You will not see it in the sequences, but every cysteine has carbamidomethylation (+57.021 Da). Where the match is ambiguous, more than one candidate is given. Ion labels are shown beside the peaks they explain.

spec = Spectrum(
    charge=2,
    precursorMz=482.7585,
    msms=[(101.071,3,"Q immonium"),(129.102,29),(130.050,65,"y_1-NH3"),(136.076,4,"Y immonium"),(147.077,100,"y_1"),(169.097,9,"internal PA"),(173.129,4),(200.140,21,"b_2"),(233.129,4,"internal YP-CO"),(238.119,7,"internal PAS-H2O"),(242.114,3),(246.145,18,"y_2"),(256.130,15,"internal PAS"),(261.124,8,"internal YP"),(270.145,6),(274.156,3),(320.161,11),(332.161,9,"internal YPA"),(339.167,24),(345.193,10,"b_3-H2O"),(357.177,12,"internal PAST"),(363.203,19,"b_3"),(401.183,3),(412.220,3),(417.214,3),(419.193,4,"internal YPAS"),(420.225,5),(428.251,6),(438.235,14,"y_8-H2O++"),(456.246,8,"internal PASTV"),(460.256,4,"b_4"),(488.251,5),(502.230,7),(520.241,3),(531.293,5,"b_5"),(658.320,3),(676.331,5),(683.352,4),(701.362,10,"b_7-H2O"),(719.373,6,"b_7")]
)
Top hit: AKYPASTVQ, 0.99
Monoisotopic mass: 963.5025 Da
Precursor error: -0.1 ppm
Explained intensity: 74%
Bonds covered: 6 of 8
Protein match: Nucleolar protein 56 (nol-56, Q21276)
Measured neutral mass: 963.502 Da
Order taken from the database: A1-K2, S6-T7

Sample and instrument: The sample was obtained from Caenorhabditis elegans. Meiotic nuclei isolated from young adults; anti-HA immunoprecipitation of SYP-4::HA, SDS-PAGE, in-gel trypsin or chymotrypsin digestion; nanoLC C18 (HSS T3) coupled to Orbitrap Fusion Lumos, positive mode, data-dependent MS/MS; Mascot search with phospho (STY). Proteolysis: chymotrypsin.